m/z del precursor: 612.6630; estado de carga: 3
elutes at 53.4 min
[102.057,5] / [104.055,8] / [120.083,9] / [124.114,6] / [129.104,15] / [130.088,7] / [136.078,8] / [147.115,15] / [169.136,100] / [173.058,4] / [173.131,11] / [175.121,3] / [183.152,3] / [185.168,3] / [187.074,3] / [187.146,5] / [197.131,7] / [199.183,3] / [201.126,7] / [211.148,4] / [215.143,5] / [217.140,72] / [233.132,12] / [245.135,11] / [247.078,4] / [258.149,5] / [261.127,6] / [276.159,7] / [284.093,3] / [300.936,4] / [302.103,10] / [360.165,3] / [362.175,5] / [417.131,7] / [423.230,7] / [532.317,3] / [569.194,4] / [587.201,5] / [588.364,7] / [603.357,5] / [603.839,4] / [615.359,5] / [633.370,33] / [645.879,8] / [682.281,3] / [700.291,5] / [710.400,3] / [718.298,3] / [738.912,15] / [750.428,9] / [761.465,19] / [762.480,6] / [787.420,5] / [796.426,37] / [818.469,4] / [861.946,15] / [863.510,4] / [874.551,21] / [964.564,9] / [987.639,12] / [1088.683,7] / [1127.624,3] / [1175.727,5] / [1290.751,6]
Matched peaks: y1 +K = 147.12, y2 +E = 276.16, y3 +F = 423.23, y5 +PL = 633.37, y6 +K = 761.47, y7 +I = 874.55, y8 +I = 987.64, y9 +T = 1088.68, y10 +S = 1175.73, y10++ = 588.36, y11 +D = 1290.75, y11++ = 645.88, y12++ +E = 710.40, y13++ +G = 738.91, y14++ +N(deam) = 796.43, y15++ +M = 861.95, b2 +LM = 245.14, b3 +N(deam) = 360.17, y1-H2O = 129.10, y1-NH3 = 130.09, y2-H2O = 258.15, y5-H2O = 615.36, y14-H2O++ = 787.42, a2 = 217.14, int N(deam)G = 173.06, int PL-CO = 183.15, int GE = 187.07, int TI-CO = 187.15, int TI-H2O = 197.13, int PL = 211.15, int TI = 215.14, int MN(deam) = 247.08, int N(deam)GE-H2O = 284.09, int N(deam)GE = 302.10, int N(deam)GED = 417.13, immonium E = 102.06, immonium M = 104.06, immonium F = 120.08
Proposed peptides:
1) LMN(deam)GEDSTIIKPLFEK (99%)
Modifications: deamidation on N3
Formula: C82H134N18O27S
Theoretical neutral mass: 1834.9387 Da
Mass error: +15.5 ppm
Bonds covered: 14 of 15
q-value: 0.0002
Order taken from the database: P12-L13

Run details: Recorded for this sample: material: bacterial cells; medium: meat simulation medium; time: exponential growth phase. Peptides were produced with trypsin as the protease. Spectra were acquired by HCD fragmentation; the instrument was Q Exactive HF-X.